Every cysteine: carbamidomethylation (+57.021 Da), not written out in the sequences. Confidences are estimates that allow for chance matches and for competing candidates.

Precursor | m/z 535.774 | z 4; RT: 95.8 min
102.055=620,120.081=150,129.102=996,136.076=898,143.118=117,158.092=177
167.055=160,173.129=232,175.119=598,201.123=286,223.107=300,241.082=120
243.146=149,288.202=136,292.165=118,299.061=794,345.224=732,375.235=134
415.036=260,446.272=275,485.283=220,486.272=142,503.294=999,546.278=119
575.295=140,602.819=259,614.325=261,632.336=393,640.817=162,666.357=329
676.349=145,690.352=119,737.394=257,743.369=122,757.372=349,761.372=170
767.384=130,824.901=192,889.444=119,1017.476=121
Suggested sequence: ISYKDALDRSMVEEGTGLR
ID confidence: very high
Formula: C90H150N26O32S; Explained intensity: 61%; Bonds covered: 12 of 18; Neutral mass: 2139.067 Da; Residues the ladder does not order: I1-S2, Y3-K4, A6-S10
Peak annotations: 503.294: y5 | 136.076: Y immonium | 345.224: y3 | 102.055: E immonium | 175.119: y1 | 632.336: y6 | 201.123: b2 | 446.272: y4 | 614.325: y6-H2O | 173.129: a2 | 485.283: y5-H2O | 824.901: y15++ | 158.092: y1-NH3 | 761.372: y7 | 640.817: b11++ | 243.146: y5-H2O++ | 486.272: y5-NH3 | 575.295: b10++ | 288.202: y2 | 767.384: y14++ | 743.369: y7-H2O | 690.352: b12++ | 292.165: int YK

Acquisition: The sample under study is from Homo sapiens. Experimental condition: material: peripheral blood mononuclear cells; treatment: untreated control; extract: nuclear proteins; method: Q Exactive LC-MS/MS. The digest was prepared with trypsin. The peptide ions were fragmented by HCD.